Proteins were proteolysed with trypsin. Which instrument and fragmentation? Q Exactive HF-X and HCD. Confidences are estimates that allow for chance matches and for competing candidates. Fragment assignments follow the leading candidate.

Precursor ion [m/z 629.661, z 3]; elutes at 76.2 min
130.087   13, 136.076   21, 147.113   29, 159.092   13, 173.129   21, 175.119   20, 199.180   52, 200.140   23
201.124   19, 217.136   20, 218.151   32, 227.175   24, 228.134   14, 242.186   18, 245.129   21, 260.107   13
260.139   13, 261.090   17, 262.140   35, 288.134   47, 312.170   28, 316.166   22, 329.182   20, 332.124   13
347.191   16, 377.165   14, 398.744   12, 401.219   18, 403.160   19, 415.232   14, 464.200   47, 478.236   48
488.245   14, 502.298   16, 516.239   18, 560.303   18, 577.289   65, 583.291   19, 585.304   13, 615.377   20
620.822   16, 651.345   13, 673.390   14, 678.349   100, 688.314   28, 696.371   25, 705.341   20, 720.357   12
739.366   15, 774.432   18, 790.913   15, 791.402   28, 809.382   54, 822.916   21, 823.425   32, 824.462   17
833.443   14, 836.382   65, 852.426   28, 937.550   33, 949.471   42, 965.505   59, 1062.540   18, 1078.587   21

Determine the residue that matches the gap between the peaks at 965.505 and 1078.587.
The peaks are 113.082 apart, matching leucine or isoleucine (L/I) with residue mass 113.084.

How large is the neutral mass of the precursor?
It comes to 1885.961 Da, via (m/z − 1.00728) × 3.

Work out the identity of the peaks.
ion	m/z
y1+	147.113
y2+	218.151
y3+	347.191
y4+	478.236
y6+	678.349
y7+	809.382
b2+	227.175
b6+	651.345
b9+	965.505
b10+	1078.587
y1-NH3+	130.087
y2-H2O+	200.140
y2-NH3+	201.124
y3-H2O+	329.182
b8-H2O+	833.443
b13-H2O++	696.371
a2+	199.180

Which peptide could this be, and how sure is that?
ILEAHSSLNLMTVMEAK (99%)

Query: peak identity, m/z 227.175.
The peak at m/z 227.175 is the ion b2+, which here means the first 2 residues (IL), charge 1+.